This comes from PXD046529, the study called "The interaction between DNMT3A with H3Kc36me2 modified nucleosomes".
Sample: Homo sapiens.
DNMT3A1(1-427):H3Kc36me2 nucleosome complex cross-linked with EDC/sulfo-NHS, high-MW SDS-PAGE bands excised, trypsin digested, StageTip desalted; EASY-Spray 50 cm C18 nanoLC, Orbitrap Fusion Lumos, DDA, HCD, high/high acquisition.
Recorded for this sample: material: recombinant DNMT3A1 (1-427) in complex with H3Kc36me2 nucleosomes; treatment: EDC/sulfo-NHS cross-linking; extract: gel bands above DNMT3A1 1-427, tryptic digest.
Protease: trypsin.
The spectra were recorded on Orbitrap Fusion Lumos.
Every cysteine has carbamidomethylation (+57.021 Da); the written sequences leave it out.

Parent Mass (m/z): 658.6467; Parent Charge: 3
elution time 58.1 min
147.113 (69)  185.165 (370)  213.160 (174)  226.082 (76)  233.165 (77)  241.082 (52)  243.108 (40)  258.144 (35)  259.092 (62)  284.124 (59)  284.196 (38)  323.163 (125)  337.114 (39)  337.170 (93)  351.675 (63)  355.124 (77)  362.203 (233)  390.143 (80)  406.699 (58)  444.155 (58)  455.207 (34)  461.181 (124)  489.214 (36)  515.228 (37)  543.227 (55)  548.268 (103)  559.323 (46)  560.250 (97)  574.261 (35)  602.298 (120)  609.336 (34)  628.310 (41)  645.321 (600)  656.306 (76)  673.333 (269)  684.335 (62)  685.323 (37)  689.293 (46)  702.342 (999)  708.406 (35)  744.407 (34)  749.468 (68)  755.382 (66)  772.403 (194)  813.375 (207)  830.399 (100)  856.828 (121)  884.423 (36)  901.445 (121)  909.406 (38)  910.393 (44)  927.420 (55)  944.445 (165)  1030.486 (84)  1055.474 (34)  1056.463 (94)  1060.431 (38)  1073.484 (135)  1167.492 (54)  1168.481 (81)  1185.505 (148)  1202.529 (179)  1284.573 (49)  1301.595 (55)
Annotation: y1 (147.113), a2 (185.165), b2 (213.160), internal EE-18 (241.082), internal NQ (243.108), y2-17 (258.144), internal EE (259.092), internal PGE (284.124), b3 (284.196), y6^2+ (323.163), y7^2+ (351.675), y3 (362.203), internal AGM(ox)N (390.143), y8-18^2+ (406.699), y5 (548.268), b6 (602.298), b7-64 (609.336), y6 (645.321), b7-17 (656.306), b7 (673.333), y7-18 (684.335), y7 (702.342), b8-64 (708.406), a8 (744.407), b8-17 (755.382), b8 (772.403), y8-17 (813.375), y8 (830.399), b9-17 (884.423), b9 (901.445), y9-17 (927.420), y9 (944.445), b10 (1030.486), y10-18 (1055.474), y10-17 (1056.463), y10 (1073.484), y11-17 (1185.505), y11 (1202.529), y12-17 (1284.573), y12 (1301.595)
Peptide: VIAGM(ox)NAVEENQGPGESQK (prob. 99%)
Modified residues: oxidation on M5; Theoretical neutral mass: 1972.9160 Da; Share of listed intensity explained: 79%; Source protein: DNA (cytosine-5)-methyltransferase 3A (DNMT3A, Q9Y6K1); Location: 220-238; Species: Homo sapiens; Observed mass: 1972.918 Da; Order not shown by the fragments: V1-I2, G4-N6, G15-E16, S17-Q18